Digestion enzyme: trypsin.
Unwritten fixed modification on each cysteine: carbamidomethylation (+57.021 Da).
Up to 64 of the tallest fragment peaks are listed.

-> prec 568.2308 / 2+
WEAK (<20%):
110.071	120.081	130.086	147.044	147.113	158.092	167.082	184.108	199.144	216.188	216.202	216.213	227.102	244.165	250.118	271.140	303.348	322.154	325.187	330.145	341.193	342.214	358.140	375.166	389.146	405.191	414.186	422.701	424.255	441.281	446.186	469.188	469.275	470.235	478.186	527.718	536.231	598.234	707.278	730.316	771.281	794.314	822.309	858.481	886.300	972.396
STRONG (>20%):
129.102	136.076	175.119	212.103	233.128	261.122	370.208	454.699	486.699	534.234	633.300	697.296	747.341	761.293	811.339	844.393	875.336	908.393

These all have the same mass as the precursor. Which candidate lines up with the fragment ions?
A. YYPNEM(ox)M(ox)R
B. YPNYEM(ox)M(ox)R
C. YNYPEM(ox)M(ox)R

B = YPNYEM(ox)M(ox)R. Match counts for b and y ions: 6 for A, 10 for B and 6 for C.

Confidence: 99%
Peak identities: {"Y immonium": 136.076, "y1-NH3": 158.092, "y1": 175.119, "a2": 233.128, "b2": 261.122, "y2": 322.154, "b3-NH3": 358.140, "b3": 375.166, "y3-CH4SO": 405.191, "y7-CH4SO 2+": 454.699, "y3": 469.188, "y7-NH3 2+": 478.186, "y7 2+": 486.699, "y4-CH4SO": 534.234, "parent-CH4SO 2+": 536.231, "y4": 598.234, "y5-CH4SO": 697.296, "y5": 761.293, "y6-CH4SO": 811.339, "y6": 875.336, "y7-CH4SO": 908.393, "y7": 972.396}